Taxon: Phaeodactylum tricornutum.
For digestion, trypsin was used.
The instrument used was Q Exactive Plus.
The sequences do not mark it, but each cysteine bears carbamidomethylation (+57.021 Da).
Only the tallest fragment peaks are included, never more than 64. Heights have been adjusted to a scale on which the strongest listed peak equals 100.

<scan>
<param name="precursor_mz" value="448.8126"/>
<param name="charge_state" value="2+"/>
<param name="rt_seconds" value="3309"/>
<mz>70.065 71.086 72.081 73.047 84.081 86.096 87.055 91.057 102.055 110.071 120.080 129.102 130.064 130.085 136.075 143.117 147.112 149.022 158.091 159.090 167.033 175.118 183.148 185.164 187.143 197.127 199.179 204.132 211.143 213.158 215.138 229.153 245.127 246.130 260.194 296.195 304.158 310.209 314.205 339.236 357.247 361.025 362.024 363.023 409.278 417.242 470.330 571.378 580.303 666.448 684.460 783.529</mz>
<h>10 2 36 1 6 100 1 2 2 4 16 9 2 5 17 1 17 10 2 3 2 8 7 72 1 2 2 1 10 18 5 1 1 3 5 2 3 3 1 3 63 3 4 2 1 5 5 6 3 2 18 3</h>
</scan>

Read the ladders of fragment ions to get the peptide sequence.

Neutral precursor mass: 895.611 Da, from m/z 448.8126 at charge 2+.

y series, C-terminal residue first, counted from water plus a proton (19.018):
y1 147.112: +128.094 = K
y2 260.194: +113.082 = L/I
y3 357.247: +97.053 = P
y4 470.330: +113.083 = L/I
y5 571.378: +101.048 = T
y6 684.460: +113.082 = L/I
y7 783.529: +99.069 = V
From the last y ion up to MH+: 113.09 = L/I

The peptide in the match is LVLTIPLK, at 895.611 Da by calculation. The mass differences alone cannot distinguish L from I.

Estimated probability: 99%
What each peak is: {"y1": 147.112, "y2": 260.194, "y3": 357.247, "y4": 470.330, "y5": 571.378, "y6": 684.460, "y7": 783.529, "b2": 213.158, "y1-H2O": 129.102, "y1-NH3": 130.085, "y3-H2O": 339.236, "y6-H2O": 666.448, "b4-H2O": 409.278, "a2": 185.164, "int IP-CO": 183.148, "int LT-CO": 187.143, "int LT-H2O": 197.127, "int IP": 211.143, "int LT": 215.138, "int VLT-H2O": 296.195, "int VLT": 314.205, "immonium P": 70.065, "immonium V": 72.081, "immonium K-NH3": 84.081, "immonium L/I": 86.096}